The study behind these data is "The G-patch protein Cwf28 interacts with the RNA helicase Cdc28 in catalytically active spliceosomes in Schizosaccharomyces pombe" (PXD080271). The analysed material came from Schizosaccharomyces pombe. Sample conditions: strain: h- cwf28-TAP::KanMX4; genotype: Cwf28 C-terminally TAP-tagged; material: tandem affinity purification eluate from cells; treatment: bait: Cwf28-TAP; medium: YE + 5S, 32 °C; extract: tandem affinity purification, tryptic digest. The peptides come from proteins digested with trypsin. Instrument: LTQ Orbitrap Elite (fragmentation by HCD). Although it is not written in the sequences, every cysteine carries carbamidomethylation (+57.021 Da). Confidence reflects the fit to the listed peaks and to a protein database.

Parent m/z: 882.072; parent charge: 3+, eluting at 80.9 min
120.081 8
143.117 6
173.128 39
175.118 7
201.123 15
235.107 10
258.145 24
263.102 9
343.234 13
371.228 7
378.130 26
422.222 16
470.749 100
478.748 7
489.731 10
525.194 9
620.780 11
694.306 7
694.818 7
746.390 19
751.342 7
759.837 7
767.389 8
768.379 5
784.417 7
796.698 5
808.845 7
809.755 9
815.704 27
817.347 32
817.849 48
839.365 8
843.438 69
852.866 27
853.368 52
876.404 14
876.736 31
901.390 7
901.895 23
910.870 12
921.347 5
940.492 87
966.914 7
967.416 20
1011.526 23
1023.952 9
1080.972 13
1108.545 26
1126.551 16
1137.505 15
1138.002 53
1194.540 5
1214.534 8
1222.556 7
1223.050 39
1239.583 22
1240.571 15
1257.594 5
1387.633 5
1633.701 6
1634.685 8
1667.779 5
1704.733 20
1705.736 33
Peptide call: SLGINNLLDFDFMDAPPPETLMR, carrying a calcium ion in place of two protons (+37.947 Da) at an undetermined site, high, 90%
Protein match: Pre-mRNA-splicing factor ATP-dependent RNA helicase-like protein cdc28 (cdc28, Q10752); Location: 788-810; Precursor neutral mass: 2643.194 Da
Fragment assignments: 470.749 [y8²⁺], 940.492 [y8], 843.438 [y7], 173.128 [a2], 1705.736 [b15 iso1], 876.736 [prec-NH3³⁺ iso1], 1108.545 [y10-H2O], 258.145 [b3], 1011.526 [y9], 1239.583 [y11-H2O], 1704.733 [b15], 746.390 [y6], 1126.551 [y10], 422.222 [y7²⁺], 1137.505 [y19²⁺], 201.123 [b2], 876.404 [prec-NH3³⁺], 343.234 [a4], 620.780 [y11-NH3²⁺], 235.107 [internal FD-CO], 263.102 [internal FD], 120.081 [imm F], 966.914 [y16²⁺], 751.342 [y13-H2O²⁺], 1222.556 [y21²⁺], 371.228 [b4], 175.118 [y1], 1633.701 [b14], 1387.633 [b12], 1257.594 [y11]